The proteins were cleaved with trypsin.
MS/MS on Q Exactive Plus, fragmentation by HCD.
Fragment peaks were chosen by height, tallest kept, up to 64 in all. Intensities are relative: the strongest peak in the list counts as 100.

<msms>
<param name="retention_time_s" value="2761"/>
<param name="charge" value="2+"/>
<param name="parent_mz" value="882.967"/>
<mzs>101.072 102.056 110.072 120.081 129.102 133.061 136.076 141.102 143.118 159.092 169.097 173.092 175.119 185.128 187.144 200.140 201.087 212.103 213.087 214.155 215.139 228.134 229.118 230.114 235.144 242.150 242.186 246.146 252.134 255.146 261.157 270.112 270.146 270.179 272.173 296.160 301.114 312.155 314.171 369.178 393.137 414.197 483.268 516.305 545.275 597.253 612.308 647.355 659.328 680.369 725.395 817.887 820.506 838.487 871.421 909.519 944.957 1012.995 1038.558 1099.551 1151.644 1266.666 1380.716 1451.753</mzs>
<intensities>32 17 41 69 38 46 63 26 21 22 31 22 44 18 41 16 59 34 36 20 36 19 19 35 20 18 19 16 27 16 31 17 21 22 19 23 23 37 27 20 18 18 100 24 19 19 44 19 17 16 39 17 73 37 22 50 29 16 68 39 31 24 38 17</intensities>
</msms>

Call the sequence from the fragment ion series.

The precursor at m/z 882.967 with charge 2+ has a neutral mass of 1763.919 Da.

y ions: C-terminus first, starting mass water plus a proton (19.018):
y1 175.119: +156.101 = R
y2 272.173: +97.054 = P
y4 483.268: +211.095 = a gap that fits N + P (order open)
y5 612.308: +129.040 = E
y6 725.395: +113.087 = L/I
y7 838.487: +113.092 = L/I
y8 909.519: +71.032 = A
y9 1038.558: +129.039 = E
y10 1151.644: +113.086 = L/I
y11 1266.666: +115.022 = D
y12 1380.716: +114.050 = N
y13 1451.753: +71.037 = A
MH+ minus the last y ion: 313.17 = an unassigned stretch

Series: b; read from: N-terminus; start: a proton (1.007):
b2 201.087: +200.080 = a gap that fits A + E (order open)
b3 314.171: +113.084 = L/I

Together the steps give [gap 200.080]LANDLEALLE[gap 211.095]PR, with each open stretch written as its mass. L = Leu or Ile.

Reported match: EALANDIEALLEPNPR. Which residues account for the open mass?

Gap 200.080 -> EA (200.080)
Gap 211.095 -> PN (211.096)
Calculated mass 1763.905 Da; observed 1763.919 Da.

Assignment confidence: fairly confident, 90%
Interpreted peaks: y4 at 483.268, y9 at 1038.558, b2 at 201.087, y8 at 909.519, y1 at 175.119, y5 at 612.308, y6 at 725.395, y12 at 1380.716, y7 at 838.487, y10 at 1151.644, b3 at 314.171, y11 at 1266.666, internal AND at 301.114, b3-H2O at 296.160, a2 at 173.092, y2 at 272.173, b6-NH3 at 597.253, internal LAND at 414.197, a1 at 102.056, y13 at 1451.753, y2-NH3 at 255.146